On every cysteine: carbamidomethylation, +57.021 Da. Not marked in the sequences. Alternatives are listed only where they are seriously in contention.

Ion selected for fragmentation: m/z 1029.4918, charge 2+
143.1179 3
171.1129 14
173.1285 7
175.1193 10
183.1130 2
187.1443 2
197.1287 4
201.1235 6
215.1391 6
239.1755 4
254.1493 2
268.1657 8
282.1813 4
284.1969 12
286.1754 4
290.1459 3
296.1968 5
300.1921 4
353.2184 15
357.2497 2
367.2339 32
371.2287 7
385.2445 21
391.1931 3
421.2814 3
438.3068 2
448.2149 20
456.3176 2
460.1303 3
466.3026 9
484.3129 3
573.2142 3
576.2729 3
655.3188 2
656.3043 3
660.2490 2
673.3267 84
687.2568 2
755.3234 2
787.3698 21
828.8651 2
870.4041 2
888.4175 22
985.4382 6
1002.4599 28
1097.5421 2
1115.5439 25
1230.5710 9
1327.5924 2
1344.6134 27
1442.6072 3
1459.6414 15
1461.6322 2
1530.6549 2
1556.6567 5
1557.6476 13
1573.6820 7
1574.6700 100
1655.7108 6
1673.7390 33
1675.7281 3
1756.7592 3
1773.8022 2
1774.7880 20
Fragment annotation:
175.12  y1 +R
290.15  y2 +D
391.19  y3 +T
448.21  y4 +G
576.27  y5 +Q
673.33  y6 +P
787.37  y7 +N
888.42  y8 +T
1002.46  y9 +N
1115.54  y10 +L
1230.57  y11 +D
1344.61  y12 +N
1459.64  y13 +D
1574.67  y14 +N[Deamidated]
1673.74  y15 +V
1774.79  y16 +T
171.11  b2 +VA
284.20  b3 +I
385.24  b4 +T
484.31  b5 +V
655.32  y6-H2O
656.30  y6-NH3
870.40  y8-H2O
985.44  y9-NH3
1097.54  y10-H2O
1327.59  y12-NH3
1442.61  y13-NH3
1556.66  y14-H2O
1557.65  y14-NH3
828.87  y15-NH3++
1756.76  y16-H2O
367.23  b4-H2O
466.30  b5-H2O
143.12  a2
357.25  a4
456.32  a5
173.13  TV-CO internal
183.11  TV-H2O internal
187.14  IT-CO internal
197.13  IT-H2O internal
201.12  TV internal
215.14  IT internal
268.17  AIT-H2O internal
286.18  AIT internal
460.13  N[Deamidated]DND internal
Candidate: VAITVN[Deamidated]DNDLNTNPQGTDR (prob. 99%)
Modifications: deamidation on N6; Precursor error: +1.4 ppm; From protein: Uncharacterized protein (NVIE_016740, A0A060HS03); Organism: Nitrososphaera viennensis; Measured neutral mass: 2056.969 Da; Order not fixed by the main ion series: V1-A2

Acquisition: Organism(s): Nitrososphaera viennensis EN76. Experimental condition: strain: EN76; material: membrane fraction; medium: freshwater medium with ammonium chloride and pyruvate; setting: continuous bioreactor culture; extract: n-dodecyl-beta-D-maltoside solubilised membrane proteins, gel bands. Proteins were subjected to digestion with trypsin. Instrument used: Q Exactive HF. Charge deconvolution was applied to those fragments whose charge was readable.